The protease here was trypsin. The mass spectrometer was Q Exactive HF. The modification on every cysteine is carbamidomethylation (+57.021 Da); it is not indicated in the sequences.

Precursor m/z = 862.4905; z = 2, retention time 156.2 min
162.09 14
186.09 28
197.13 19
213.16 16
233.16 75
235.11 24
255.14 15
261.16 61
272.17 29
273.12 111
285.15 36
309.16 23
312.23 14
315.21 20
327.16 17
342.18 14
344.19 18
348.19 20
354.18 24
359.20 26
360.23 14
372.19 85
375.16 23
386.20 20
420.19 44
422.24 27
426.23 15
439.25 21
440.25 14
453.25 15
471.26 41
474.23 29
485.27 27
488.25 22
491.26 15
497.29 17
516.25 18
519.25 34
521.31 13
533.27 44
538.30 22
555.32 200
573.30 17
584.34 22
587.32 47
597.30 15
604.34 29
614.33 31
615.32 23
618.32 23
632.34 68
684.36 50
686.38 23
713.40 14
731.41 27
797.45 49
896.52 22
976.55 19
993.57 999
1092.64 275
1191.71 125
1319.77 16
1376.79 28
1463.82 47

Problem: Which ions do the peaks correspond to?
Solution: 186.09 int(GQ); 197.13 int(VP); 213.16 int(VI); 233.16 a(2)+; 235.11 int(FS); 255.14 y(2)-NH3+; 261.16 b(2)+; 272.17 y(2)+; 273.12 int(SGQ); 285.15 int(GQV); 342.18 y(3)-NH3+; 348.19 b(3)+; 359.20 y(3)+; 372.19 int(SGQV); 420.19 int(FSGQ); 439.25 int(PVIE); 440.25 y(8)-NH3++; 497.29 y(9)++; 516.25 b(5)-NH3+; 533.27 b(5)+; 538.30 y(5)-NH3+; 555.32 y(5)+; 604.34 a(6)+; 614.33 b(6)-H2O+; 632.34 b(6)+; 684.36 y(6)+; 713.40 b(7)-H2O+; 731.41 b(7)+; 797.45 y(7)+; 896.52 y(8)+; 976.55 y(9)-NH3+; 993.57 y(9)+; 1092.64 y(10)+; 1191.71 y(11)+; 1319.77 y(12)+; 1376.79 y(13)+; 1463.82 y(14)+

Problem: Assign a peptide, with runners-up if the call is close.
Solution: LFSGQVVPVIEPVSPR
Estimated confidence: firm

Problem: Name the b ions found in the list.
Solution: b2, b3, b5, b6 and b7.